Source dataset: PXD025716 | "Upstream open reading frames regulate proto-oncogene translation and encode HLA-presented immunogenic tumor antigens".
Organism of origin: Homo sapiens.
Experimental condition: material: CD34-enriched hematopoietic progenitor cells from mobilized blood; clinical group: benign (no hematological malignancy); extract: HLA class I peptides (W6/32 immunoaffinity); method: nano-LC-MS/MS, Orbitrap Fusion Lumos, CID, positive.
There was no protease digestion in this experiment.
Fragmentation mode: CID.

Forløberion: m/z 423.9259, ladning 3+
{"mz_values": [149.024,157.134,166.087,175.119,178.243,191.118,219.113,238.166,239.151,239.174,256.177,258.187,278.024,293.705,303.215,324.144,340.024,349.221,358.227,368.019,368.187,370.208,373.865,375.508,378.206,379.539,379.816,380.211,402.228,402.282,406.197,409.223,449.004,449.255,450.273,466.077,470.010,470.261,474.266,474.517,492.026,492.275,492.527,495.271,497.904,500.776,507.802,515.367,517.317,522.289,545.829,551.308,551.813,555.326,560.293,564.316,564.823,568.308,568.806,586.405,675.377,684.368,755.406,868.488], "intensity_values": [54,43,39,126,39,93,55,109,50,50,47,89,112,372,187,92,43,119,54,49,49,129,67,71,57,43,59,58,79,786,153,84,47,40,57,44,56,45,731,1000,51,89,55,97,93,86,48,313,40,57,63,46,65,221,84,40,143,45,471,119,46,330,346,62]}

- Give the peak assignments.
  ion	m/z
y1	175.119
y2	303.215
y3	402.282
y4	515.367
y4^2	258.187
y5	586.405
y5^2	293.705
y6^2	358.227
y9^2	507.802
b2	256.177
b5	555.326
b6	684.368
b7	755.406
b7^2	378.206
b8	868.488
y6-18^2	349.221
b2-18	238.166
b2-17	239.151

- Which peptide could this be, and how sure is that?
  VRIGEEAIVKR 0.99